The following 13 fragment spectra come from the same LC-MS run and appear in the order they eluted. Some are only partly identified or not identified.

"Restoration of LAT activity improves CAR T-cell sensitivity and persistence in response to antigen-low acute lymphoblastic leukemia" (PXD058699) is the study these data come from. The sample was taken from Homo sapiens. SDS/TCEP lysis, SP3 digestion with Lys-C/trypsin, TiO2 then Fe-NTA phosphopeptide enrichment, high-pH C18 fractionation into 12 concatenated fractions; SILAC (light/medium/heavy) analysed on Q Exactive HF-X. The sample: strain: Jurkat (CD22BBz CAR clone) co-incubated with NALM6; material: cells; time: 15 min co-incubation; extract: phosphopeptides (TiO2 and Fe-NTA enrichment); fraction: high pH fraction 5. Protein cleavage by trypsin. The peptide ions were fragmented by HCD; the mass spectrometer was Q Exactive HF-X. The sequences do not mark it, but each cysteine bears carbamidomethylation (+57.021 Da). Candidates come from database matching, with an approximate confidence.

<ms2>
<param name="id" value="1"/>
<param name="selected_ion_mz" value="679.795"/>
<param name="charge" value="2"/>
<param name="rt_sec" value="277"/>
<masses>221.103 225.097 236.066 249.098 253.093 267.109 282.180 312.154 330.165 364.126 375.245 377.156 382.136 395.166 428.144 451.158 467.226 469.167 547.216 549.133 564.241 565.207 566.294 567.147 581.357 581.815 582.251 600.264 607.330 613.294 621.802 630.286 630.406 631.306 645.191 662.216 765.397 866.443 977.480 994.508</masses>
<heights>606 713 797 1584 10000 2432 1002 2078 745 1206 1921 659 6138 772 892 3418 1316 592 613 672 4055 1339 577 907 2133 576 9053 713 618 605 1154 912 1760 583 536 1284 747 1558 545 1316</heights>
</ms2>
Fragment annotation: 375.245 -> y3 +PPR[Label:13C(6)] | 267.109 -> b2 +EH | 395.166 -> b3 +Q | 607.330 -> y5-H3PO4 | 765.397 -> y7-H3PO4 | 866.443 -> y8-H3PO4 | 994.508 -> y9-H3PO4 | 566.294 -> y10-H3PO4 2+ | 249.098 -> b2-H2O | 377.156 -> b3-H2O
Leading candidate: EHQTSAYS[Phospho]PPR[Label:13C(6)], 0.75; alternatively EHQTS[Phospho]AYSPPR[Label:13C(6)], 0.10

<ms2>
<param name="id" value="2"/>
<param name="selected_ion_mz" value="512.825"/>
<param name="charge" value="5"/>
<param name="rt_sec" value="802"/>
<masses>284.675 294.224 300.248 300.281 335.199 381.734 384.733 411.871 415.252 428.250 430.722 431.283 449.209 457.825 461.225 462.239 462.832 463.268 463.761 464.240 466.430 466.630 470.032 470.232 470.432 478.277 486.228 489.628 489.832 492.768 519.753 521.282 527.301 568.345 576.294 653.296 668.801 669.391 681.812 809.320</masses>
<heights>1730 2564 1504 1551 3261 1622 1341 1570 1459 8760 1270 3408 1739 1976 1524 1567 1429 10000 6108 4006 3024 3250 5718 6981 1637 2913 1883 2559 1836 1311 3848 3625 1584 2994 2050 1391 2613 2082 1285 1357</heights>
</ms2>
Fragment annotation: 294.224 -> y2 +IR[Label:13C(6)] | 431.283 -> y3 +H | 568.345 -> y4 +H | 284.675 -> y4 2+ | 669.391 -> y5 +T | 335.199 -> y5 2+ | 384.733 -> y6 2+ +V | 428.250 -> y7 2+ +S | 492.768 -> y8 2+ +E | 521.282 -> y9 2+ +G | 653.296 -> y11-H2O 2+ | 462.239 -> b7-H3PO4 2+ | 519.753 -> b8-H3PO4 2+
Leading candidate: ER[Label:13C(6)]R[Label:13C(6)]EEQT[Phospho]DTS[Phospho]DGESVTHHIR[Label:13C(6)], 0.55; alternatively ER[Label:13C(6)]R[Label:13C(6)]EEQT[Phospho]DT[Phospho]SDGESVTHHIR[Label:13C(6)], 0.35; alternatively ER[Label:13C(6)]R[Label:13C(6)]EEQTDT[Phospho]S[Phospho]DGESVTHHIR[Label:13C(6)], 0.05

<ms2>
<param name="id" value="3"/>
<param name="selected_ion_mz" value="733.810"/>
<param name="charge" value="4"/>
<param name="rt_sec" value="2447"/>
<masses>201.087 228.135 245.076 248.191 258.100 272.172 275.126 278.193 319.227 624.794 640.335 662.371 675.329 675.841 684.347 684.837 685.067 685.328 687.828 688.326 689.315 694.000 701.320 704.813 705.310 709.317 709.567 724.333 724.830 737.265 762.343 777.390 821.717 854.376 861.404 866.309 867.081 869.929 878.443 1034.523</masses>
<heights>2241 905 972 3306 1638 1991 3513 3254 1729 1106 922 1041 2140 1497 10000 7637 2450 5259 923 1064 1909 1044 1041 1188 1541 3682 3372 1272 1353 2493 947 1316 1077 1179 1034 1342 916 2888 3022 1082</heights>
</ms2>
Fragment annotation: 248.191 -> y2 +PK[Label:2H(4)] | 319.227 -> y3 +A | 662.371 -> y6 +DLD | 777.390 -> y7 +D | 878.443 -> y8 +T | 1034.523 -> y10 +GV | 275.126 -> b2 +HH | 861.404 -> y8-NH3 | 869.929 -> y16-H3PO4 2+ | 737.265 -> b6-H3PO4 | 866.309 -> b7-H3PO4 | 709.317 -> precursor-H3PO4 4+ | 709.567 -> precursor-H3PO4 4+ 13C
Leading candidate: HHYDS[Phospho]DEK[Label:2H(4)]S[Phospho]ETR[Label:13C(6)]ENGVTDDLDAPK[Label:2H(4)], 0.55; alternatively HHYDS[Phospho]DEK[Label:2H(4)]SET[Phospho]R[Label:13C(6)]ENGVTDDLDAPK[Label:2H(4)], 0.30

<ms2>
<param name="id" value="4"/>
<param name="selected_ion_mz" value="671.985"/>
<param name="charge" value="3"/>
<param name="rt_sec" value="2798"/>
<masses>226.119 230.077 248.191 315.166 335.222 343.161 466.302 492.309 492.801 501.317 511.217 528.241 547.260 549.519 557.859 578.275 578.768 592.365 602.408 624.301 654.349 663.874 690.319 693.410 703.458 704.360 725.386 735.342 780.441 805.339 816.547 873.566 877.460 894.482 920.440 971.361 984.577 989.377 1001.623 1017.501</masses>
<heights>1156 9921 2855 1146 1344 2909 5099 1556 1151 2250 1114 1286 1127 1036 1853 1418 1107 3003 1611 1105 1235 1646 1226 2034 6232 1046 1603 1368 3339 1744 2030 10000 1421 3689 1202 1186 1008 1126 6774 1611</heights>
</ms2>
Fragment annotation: 248.191 -> y2 +PK[Label:2H(4)] | 335.222 -> y3 +S | 592.365 -> y6 +GSL | 693.410 -> y7 +T | 780.441 -> y8 +S | 894.482 -> y9 +N | 877.460 -> y9-NH3 | 704.360 -> y15-NH3 2+ | 735.342 -> b8-H3PO4 | 989.377 -> b10-H2O | 315.166 -> internal-SLN
Leading candidate: ST[Phospho]PSHGSVSSLNSTGSLSPK[Label:2H(4)], 0.25; alternatively STPSHGS[Phospho]VSSLNSTGSLSPK[Label:2H(4)], 0.20; alternatively S[Phospho]TPSHGSVSSLNSTGSLSPK[Label:2H(4)], 0.20; alternatively STPS[Phospho]HGSVSSLNSTGSLSPK[Label:2H(4)], 0.15

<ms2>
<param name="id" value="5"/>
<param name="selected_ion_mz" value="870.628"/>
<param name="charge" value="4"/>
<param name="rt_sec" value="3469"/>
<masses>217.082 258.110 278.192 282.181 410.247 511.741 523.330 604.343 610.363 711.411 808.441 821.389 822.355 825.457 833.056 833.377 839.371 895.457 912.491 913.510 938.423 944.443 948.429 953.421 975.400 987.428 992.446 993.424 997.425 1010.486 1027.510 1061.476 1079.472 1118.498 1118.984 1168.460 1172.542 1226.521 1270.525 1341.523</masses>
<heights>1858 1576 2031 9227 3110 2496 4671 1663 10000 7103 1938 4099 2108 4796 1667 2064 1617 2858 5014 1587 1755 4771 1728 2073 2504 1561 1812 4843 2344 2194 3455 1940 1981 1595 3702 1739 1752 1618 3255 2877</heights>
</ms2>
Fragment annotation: 282.181 -> y2 +TR[Label:13C(6)] | 410.247 -> y3 +Q | 523.330 -> y4 +L | 610.363 -> y5 +S | 711.411 -> y6 +T | 825.457 -> y7 +N | 912.491 -> y8 +S | 1027.510 -> y9 +D | 258.110 -> b2 +QE | 839.371 -> b13 2+ | 953.421 -> b15 2+ +DI | 1118.984 -> b18 2+ +DSE | 808.441 -> y7-NH3 | 895.457 -> y8-NH3 | 1010.486 -> y9-NH3 | 217.082 -> internal-SE
Leading candidate: QEVES[Phospho]EEEK[Label:2H(4)]PDR[Label:13C(6)]MDIDSEDTDSNTSLQTR[Label:13C(6)], 0.80; alternatively QEVESEEEK[Label:2H(4)]PDR[Label:13C(6)]MDIDS[Phospho]EDTDSNTSLQTR[Label:13C(6)], 0.05

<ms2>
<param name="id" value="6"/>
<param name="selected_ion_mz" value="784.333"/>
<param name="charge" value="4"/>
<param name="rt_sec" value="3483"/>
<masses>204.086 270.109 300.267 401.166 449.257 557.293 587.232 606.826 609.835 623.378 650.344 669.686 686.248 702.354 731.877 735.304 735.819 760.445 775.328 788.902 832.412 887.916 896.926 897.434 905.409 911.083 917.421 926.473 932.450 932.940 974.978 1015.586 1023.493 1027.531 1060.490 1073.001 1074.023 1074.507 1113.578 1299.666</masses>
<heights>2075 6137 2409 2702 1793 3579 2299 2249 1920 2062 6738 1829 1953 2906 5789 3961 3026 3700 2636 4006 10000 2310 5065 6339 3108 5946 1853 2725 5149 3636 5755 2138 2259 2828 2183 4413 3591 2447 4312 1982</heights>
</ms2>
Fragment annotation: 623.378 -> y5 | 760.445 -> y6 +H | 449.257 -> y7 2+ +H | 1113.578 -> y9 +SE | 557.293 -> y9 2+ | 606.826 -> y10 2+ +V | 1299.666 -> y11 +S | 650.344 -> y11 2+ | 731.877 -> y12 2+ +Y | 788.902 -> y13 2+ +N | 832.412 -> y14 2+ +S | 896.926 -> y15 2+ +E | 932.450 -> y16 2+ +A | 887.916 -> y15-H2O 2+ | 270.109 -> b3-H3PO4 | 401.166 -> internal-PSTD | 587.232 -> internal-PSTDGE | 897.434 -> y15 2+ 13C
Leading candidate: GT[Phospho]EPSTDGETSEAESNYSVSEHHDTILR[Label:13C(6)], 0.30; alternatively GTEPS[Phospho]TDGETSEAESNYSVSEHHDTILR[Label:13C(6)], 0.20; alternatively GTEPSTDGET[Phospho]SEAESNYSVSEHHDTILR[Label:13C(6)], 0.15; alternatively GTEPST[Phospho]DGETSEAESNYSVSEHHDTILR[Label:13C(6)], 0.10

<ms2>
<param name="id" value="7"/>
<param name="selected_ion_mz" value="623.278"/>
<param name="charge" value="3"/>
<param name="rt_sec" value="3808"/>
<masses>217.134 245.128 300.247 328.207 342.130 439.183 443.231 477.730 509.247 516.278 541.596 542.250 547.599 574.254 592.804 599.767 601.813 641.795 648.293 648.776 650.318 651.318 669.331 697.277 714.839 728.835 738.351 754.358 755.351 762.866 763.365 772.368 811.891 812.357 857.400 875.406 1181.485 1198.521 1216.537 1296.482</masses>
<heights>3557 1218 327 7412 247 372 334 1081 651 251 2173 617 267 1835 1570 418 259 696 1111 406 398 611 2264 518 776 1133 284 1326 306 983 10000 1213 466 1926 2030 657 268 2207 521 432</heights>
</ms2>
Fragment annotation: none
Leading candidate: none found

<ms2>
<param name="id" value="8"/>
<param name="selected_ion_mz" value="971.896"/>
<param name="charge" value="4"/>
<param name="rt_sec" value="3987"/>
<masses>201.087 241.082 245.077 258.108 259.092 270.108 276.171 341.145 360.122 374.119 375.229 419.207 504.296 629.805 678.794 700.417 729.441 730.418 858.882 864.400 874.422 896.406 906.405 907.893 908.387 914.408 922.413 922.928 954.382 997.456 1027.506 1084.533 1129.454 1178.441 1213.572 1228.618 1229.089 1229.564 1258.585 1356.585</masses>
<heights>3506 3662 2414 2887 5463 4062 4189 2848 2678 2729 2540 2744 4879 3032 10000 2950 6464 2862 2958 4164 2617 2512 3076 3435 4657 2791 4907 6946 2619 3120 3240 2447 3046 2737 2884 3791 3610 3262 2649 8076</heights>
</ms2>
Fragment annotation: 375.229 -> y3 +HSK[Label:2H(4)] | 896.406 -> y8 | 997.456 -> y9 +T | 1356.585 -> y12 +PM[Oxidation]D | 678.794 -> y12 2+ | 907.893 -> y16 2+ | 504.296 -> b4 | 700.417 -> b6 +PV | 1258.585 -> y12-H3PO4 | 629.805 -> y12-H3PO4 2+ | 858.882 -> y16-H3PO4 2+ | 1027.506 -> b9-H3PO4 | 1084.533 -> b10-H3PO4 | 1213.572 -> b11-H3PO4 | 922.413 -> b16-H3PO4 2+ | 360.122 -> internal-PM[Oxidation]D | 374.119 -> internal-EED
Leading candidate: IK[Label:2H(4)]EEPVS[Phospho]EEGEEDEEQEAEEEPM[Oxidation]DTS[Phospho]PSGLHSK[Label:2H(4)], 0.55; alternatively IK[Label:2H(4)]EEPVS[Phospho]EEGEEDEEQEAEEEPM[Oxidation]DTSPS[Phospho]GLHSK[Label:2H(4)], 0.25; alternatively IK[Label:2H(4)]EEPVS[Phospho]EEGEEDEEQEAEEEPM[Oxidation]DT[Phospho]SPSGLHSK[Label:2H(4)], 0.10

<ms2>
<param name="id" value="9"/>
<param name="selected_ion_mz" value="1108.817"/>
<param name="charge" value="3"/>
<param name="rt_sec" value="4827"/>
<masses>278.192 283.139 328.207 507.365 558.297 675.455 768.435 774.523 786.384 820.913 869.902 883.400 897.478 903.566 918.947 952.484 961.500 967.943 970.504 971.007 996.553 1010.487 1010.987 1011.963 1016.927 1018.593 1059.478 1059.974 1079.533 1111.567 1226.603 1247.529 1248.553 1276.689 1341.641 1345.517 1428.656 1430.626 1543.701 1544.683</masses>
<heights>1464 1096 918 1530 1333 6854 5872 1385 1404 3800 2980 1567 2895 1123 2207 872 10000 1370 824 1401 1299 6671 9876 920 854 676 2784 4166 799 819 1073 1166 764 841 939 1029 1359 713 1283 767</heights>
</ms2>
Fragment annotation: 328.207 -> y2 +FR[Label:13C(6)] | 558.297 -> y4 +TE | 768.435 -> y6 +PI | 897.478 -> y7 +E | 996.553 -> y8 +V | 1111.567 -> y9 +D | 1226.603 -> y10 +D | 1341.641 -> y11 +D | 1428.656 -> y12 +S | 1543.701 -> y13 +D | 883.400 -> b7 | 1079.533 -> b9 +PV | 1248.553 -> b11-NH3
Leading candidate: FEEESK[Label:2H(4)]EPVADEEEEDSDDDVEPITEFR[Label:13C(6)], 0.90
Calculated monoisotopic mass: 3323.4246 Da | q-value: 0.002

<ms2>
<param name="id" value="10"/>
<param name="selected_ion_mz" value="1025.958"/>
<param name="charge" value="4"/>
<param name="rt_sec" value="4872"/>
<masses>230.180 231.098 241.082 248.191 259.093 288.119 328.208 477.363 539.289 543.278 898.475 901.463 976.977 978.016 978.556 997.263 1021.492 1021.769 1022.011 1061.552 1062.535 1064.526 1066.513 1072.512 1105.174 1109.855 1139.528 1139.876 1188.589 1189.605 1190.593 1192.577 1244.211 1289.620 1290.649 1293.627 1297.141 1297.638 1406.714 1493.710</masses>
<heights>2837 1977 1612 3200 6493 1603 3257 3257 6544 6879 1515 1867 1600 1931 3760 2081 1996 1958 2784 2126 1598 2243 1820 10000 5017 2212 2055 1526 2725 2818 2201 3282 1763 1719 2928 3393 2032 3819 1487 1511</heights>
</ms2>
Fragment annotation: 248.191 -> y2 +PK[Label:2H(4)] | 477.363 -> y4 +PK[Label:2H(4)] | 1297.141 -> y22 2+ | 1105.174 -> y30 3+ | 259.093 -> b2 +EE | 230.180 -> y2-H2O | 241.082 -> b2-H2O | 231.098 -> a2 | 288.119 -> internal-SEA | 1297.638 -> y22 2+ 13C
Leading candidate: EEISEAEPGGGS[Phospho]LGDGR[Label:13C(6)]PPEESAHEMMEEEEEIPK[Label:2H(4)]PK[Label:2H(4)], 0.30; alternatively EEIS[Phospho]EAEPGGGSLGDGR[Label:13C(6)]PPEESAHEMMEEEEEIPK[Label:2H(4)]PK[Label:2H(4)], 0.20; alternatively EEISEAEPGGGSLGDGR[Label:13C(6)]PPEES[Phospho]AHEMMEEEEEIPK[Label:2H(4)]PK[Label:2H(4)], 0.10

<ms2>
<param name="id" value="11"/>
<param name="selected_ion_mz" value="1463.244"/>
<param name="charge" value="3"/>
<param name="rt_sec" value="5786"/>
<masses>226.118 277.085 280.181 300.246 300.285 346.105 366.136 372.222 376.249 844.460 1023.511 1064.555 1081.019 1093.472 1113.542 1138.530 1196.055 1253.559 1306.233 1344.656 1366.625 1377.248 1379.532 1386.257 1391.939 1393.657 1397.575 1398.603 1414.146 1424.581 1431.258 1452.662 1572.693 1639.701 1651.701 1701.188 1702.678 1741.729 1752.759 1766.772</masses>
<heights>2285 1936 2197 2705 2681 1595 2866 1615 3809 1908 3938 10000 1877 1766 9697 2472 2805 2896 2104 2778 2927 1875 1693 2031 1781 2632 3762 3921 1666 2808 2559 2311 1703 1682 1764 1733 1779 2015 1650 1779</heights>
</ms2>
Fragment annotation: 280.181 -> y2 +EK[Label:2H(4)] | 844.460 -> y14 2+ | 1023.511 -> y17 2+ +NED | 1081.019 -> y18 2+ +D | 1138.530 -> y19 2+ +D | 1196.055 -> y20 2+ +D | 1253.559 -> y21 2+ +D | 1366.625 -> y23 2+ +LL | 1452.662 -> y25 2+ +GD | 277.085 -> b2 +M[Oxidation]E | 1572.693 -> y27-H2O 2+ | 1766.772 -> y31-H3PO4 2+ | 346.105 -> b3-H3PO4
Leading candidate: M[Oxidation]ES[Phospho]EGGADDS[Phospho]AEEGDLLDDDDNEDR[Label:13C(6)]GDDQLELIK[Label:2H(4)]DDEK[Label:2H(4)], 0.90
Calculated monoisotopic mass: 4386.7074 Da | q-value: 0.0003

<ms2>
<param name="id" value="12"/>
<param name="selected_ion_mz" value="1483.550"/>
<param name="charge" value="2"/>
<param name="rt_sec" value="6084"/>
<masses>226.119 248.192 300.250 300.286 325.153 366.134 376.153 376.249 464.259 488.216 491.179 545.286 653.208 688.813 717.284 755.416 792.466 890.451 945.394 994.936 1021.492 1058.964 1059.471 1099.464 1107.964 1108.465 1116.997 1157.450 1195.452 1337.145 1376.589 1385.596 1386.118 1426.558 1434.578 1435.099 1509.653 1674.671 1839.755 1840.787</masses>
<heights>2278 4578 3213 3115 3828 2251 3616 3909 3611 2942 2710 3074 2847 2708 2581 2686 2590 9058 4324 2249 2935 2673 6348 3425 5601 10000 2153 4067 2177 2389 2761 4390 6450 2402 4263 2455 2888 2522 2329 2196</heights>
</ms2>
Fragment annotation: 248.192 -> y2 +PK[Label:2H(4)] | 890.451 -> y7 | 1021.492 -> y8 +M | 1509.653 -> y12 | 1157.450 -> y18 2+ | 653.208 -> b6 | 792.466 -> y7-H3PO4 | 1840.787 -> y15-H3PO4 | 1108.465 -> y18-H3PO4 2+ | 1434.578 -> precursor-H3PO4 2+ | 366.134 -> internal-DSY | 376.153 -> internal-YDP | 491.179 -> internal-DPYD
Leading candidate: DGDSYDPYDFS[Phospho]DTEEEMPQVHT[Phospho]PK[Label:2H(4)], 0.60; alternatively DGDSYDPYDFSDT[Phospho]EEEMPQVHT[Phospho]PK[Label:2H(4)], 0.15; alternatively DGDSYDPY[Phospho]DFSDTEEEMPQVHT[Phospho]PK[Label:2H(4)], 0.10

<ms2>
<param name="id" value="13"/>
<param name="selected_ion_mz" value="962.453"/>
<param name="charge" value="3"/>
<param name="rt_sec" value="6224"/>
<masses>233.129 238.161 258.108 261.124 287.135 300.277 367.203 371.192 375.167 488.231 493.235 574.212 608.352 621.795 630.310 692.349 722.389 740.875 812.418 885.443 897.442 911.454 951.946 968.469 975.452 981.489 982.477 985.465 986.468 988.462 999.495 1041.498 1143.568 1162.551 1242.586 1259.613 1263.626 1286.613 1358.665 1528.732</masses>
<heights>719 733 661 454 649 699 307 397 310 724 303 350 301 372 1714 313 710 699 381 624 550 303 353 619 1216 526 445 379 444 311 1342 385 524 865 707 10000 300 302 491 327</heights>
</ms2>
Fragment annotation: 238.161 -> y2 +GR[Label:13C(6)] | 367.203 -> y3 +E | 608.352 -> y5 +QL | 722.389 -> y6 +N | 885.443 -> y7 +Y | 999.495 -> y8 +N | 1162.551 -> y9 +Y | 1259.613 -> y10 +P | 630.310 -> y10 2+ | 981.489 -> y8-H2O | 982.477 -> y8-NH3 | 1242.586 -> y10-NH3 | 621.795 -> y10-NH3 2+ | 258.108 -> b3-H3PO4 | 371.192 -> b4-H3PO4 | 812.418 -> b9-H3PO4 | 1143.568 -> b12-H3PO4 | 233.129 -> internal-PY-CO | 261.124 -> internal-PY | 287.135 -> internal-TGQ | 375.167 -> internal-PYN
Leading candidate: TSS[Phospho]ISGPLSPAYTGQVPYNYNQLEGR[Label:13C(6)], 0.25; alternatively TSSIS[Phospho]GPLSPAYTGQVPYNYNQLEGR[Label:13C(6)], 0.25; alternatively TS[Phospho]SISGPLSPAYTGQVPYNYNQLEGR[Label:13C(6)], 0.25; alternatively TSSISGPLS[Phospho]PAYTGQVPYNYNQLEGR[Label:13C(6)], 0.15